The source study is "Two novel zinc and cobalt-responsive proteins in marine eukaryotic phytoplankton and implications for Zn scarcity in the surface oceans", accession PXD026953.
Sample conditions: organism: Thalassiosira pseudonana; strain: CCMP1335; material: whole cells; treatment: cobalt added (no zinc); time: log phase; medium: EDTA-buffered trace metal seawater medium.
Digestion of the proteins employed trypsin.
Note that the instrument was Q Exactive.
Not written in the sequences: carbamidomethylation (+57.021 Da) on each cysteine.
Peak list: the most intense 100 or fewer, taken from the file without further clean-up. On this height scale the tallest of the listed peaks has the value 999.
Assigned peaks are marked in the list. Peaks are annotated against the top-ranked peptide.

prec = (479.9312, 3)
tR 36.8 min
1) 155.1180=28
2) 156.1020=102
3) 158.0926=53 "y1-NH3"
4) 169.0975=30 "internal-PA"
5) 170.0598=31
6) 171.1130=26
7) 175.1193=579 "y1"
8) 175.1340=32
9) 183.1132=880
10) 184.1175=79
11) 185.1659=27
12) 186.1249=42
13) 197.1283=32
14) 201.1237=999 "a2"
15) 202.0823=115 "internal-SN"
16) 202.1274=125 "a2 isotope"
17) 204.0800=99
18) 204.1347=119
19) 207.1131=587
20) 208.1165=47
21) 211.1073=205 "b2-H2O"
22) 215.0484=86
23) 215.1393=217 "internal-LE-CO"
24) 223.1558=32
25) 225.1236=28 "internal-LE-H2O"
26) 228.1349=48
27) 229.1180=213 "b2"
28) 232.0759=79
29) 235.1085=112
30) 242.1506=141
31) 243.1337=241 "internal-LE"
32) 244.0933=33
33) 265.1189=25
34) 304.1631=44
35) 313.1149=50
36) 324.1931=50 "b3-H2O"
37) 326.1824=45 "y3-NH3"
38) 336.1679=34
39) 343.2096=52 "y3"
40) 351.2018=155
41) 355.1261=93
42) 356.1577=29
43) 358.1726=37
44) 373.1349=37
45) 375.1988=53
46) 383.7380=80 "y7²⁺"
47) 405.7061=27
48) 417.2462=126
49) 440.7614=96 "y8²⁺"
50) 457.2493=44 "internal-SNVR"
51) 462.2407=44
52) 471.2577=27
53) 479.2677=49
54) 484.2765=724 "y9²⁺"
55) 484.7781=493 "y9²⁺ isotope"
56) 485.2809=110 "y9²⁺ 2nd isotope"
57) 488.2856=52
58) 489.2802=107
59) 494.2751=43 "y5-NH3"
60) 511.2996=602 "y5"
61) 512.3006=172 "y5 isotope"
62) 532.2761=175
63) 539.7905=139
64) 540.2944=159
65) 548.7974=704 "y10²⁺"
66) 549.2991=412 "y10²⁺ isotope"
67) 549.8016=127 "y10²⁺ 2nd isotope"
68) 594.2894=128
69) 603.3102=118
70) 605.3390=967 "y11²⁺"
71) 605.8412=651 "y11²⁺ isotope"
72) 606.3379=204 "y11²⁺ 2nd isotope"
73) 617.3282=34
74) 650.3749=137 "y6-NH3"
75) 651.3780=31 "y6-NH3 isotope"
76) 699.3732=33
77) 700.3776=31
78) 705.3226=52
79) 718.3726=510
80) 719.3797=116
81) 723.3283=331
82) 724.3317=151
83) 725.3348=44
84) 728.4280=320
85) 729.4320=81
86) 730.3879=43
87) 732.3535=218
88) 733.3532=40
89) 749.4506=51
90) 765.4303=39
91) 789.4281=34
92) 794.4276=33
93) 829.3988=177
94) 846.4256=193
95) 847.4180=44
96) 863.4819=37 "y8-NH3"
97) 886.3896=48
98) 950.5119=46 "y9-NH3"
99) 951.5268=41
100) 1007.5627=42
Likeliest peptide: EVLESNVRPAPAR (almost certain)
Mods: none
Monoisotopic mass: 1436.7736 Da
Mass error: -1.3 ppm
Bonds covered: 8 of 12
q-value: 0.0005
Protein match: 60S acidic ribosomal protein P0 (THAPSDRAFT_25812, B8CG46)
Protein positions: 100-112
Measured neutral mass: 1436.772 Da
Stretches of unproven order: E1-V2, V7-R8, P9-A10, P11-A12
Probable second peptide in the scan: LNEADIER (2+), giving b2 228.13, y2 304.16, y3 417.25, y4 532.28, y5 603.31, y6 732.35